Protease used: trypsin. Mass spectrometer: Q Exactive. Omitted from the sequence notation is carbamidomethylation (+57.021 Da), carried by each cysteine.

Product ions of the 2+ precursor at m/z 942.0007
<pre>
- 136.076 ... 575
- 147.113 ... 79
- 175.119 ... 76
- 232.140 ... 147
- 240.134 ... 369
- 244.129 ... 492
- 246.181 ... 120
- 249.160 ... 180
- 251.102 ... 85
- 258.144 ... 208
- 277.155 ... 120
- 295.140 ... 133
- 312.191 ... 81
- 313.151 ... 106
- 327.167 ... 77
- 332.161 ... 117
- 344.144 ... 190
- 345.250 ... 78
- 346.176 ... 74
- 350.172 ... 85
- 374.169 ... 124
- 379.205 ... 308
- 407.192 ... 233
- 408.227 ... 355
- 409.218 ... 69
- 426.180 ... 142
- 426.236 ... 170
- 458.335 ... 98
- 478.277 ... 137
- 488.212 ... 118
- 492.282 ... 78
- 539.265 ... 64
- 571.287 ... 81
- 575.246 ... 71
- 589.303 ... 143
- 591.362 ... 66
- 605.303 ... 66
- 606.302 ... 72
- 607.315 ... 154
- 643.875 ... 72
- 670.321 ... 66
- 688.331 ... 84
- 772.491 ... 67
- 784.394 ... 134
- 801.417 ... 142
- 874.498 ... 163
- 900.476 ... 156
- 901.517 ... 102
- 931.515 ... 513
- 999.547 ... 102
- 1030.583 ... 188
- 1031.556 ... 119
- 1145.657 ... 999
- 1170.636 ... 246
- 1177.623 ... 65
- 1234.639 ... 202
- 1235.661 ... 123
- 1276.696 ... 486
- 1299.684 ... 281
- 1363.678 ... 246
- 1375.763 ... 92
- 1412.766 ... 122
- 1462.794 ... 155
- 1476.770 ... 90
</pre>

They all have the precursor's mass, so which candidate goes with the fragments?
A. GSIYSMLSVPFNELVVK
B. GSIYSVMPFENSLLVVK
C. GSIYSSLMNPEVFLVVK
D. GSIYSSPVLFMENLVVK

Candidate B. Count the b and y ions that match: 7 for A, 10 for B, 7 for C and 7 for D.

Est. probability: 0.99
Peaks accounted for:
immonium Y 136.076
y1 147.113
b3-H2O 240.134
y2 246.181
b3 258.144
internal YSV-H2O 332.161
y3 345.250
internal YSV 350.172
internal PFE 374.169
y4 458.335
internal PFEN 488.212
internal PFENS 575.246
b6-H2O 589.303
internal PFENSL 688.331
y7 772.491
y9-H2O 1030.583
y10 1145.657
y11 1276.696
y12 1375.763
y13 1462.794